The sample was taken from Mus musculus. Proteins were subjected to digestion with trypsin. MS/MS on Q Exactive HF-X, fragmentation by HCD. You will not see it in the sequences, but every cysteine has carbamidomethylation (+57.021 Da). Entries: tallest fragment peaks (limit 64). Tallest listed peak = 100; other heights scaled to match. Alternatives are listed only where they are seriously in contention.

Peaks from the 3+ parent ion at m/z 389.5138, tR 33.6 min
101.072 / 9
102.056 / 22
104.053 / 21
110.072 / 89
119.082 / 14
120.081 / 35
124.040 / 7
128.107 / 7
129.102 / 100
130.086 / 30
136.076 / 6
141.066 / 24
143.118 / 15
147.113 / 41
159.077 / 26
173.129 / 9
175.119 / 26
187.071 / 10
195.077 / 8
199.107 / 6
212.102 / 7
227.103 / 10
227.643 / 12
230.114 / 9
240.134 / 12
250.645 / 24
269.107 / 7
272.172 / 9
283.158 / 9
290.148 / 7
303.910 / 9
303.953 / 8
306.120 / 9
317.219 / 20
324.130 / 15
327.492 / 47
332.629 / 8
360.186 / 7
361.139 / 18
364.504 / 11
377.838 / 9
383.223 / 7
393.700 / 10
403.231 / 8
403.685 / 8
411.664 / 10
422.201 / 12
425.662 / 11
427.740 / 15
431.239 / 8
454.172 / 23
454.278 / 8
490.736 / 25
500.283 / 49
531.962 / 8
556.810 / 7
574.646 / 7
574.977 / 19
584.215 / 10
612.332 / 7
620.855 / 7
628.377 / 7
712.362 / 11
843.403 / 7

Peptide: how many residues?
10 amino acid residues.

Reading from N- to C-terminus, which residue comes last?
Residue: lysine (K).

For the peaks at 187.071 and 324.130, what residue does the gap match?
Spacing 137.059 -> histidine (H), residue mass 137.059.

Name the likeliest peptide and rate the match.
GEHMEEHGIK (very strong)

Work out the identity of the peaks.
129.102 → y1-H2O
110.072 → immonium H
327.492 → y8^3
147.113 → y1
130.086 → y1-NH3
159.077 → a2
490.736 → y8^2
454.172 → b8^2
102.056 → immonium E
104.053 → immonium M
317.219 → y3
324.130 → b3
227.643 → y4^2
422.201 → y7^2
712.362 → y6
425.662 → b7^2
187.071 → b2
584.215 → b5
306.120 → b3-H2O
283.158 → y5-H2O^2
454.278 → y4
843.403 → y7